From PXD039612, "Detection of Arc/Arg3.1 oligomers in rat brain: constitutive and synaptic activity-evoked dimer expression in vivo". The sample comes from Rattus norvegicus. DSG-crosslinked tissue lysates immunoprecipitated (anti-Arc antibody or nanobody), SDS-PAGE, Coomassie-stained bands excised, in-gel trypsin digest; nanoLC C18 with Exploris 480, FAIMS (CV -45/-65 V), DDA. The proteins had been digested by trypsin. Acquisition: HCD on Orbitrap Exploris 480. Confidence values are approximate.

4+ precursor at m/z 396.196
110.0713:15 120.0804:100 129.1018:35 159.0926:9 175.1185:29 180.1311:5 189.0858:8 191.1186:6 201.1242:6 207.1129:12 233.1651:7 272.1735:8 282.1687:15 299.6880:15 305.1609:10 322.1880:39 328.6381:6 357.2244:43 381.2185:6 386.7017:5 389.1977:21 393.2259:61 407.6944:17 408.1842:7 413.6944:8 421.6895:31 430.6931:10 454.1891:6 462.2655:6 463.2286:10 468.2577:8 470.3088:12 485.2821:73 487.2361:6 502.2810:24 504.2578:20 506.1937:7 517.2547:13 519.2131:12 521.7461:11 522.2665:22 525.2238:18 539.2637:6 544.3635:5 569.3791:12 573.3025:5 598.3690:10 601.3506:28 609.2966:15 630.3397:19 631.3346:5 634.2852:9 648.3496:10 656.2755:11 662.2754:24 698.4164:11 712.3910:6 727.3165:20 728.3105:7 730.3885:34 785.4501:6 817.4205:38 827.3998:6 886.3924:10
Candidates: {"[Carbamidomethyl]-VC[Carbamidomethyl]HAHPTLSEAFR": "about even", "VC[Carbamidomethyl]H[Carbamidomethyl]AHPTLSEAFR": "less likely"}
Positional isomers that this scan does not fully resolve.
Peaks accounted for (best match): 175.1185 -> y1+ | 322.1880 -> y2+ | 393.2259 -> y3+ | 522.2665 -> y4+ | 609.2966 -> y5+ | 454.1891 -> b3+ | 525.2238 -> b4+ | 662.2754 -> b5+ | 430.6931 -> b7++ | 487.2361 -> b8++ | 305.1609 -> y2-NH3+ | 504.2578 -> y4-H2O+ | 421.6895 -> b7-H2O++ | 521.7461 -> b9-H2O++ | 129.1018 -> a1+ | 634.2852 -> a5+ | 201.1242 -> internal-LS | 506.1937 -> internal-C[Carbamidomethyl]HAH | 110.0713 -> imm H | 120.0804 -> imm F